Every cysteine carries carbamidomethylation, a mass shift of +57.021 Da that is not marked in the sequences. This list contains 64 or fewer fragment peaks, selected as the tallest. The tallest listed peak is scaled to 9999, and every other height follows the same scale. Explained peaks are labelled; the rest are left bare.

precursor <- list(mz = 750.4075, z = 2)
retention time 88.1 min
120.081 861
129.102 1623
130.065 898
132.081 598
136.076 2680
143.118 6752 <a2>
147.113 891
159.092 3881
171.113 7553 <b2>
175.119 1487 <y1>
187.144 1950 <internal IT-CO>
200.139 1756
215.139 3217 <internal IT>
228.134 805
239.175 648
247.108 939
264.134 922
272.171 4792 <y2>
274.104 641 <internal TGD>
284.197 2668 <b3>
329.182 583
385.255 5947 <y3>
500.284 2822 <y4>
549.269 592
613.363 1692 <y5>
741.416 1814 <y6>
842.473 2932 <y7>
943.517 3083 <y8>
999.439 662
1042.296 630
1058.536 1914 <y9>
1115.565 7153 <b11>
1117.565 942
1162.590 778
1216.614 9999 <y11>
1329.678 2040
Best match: AVITGDTTQIDLPR
Reliability: 99%
PTMs: none | Elemental formula: C64H110N18O23 | Precursor mass error: +0.9 ppm | Order not fixed by the main ion series: A1-V2, T4-G5

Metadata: Proteolysis was carried out with trypsin. For these measurements the instrument was Q Exactive HF and fragmentation was done by HCD.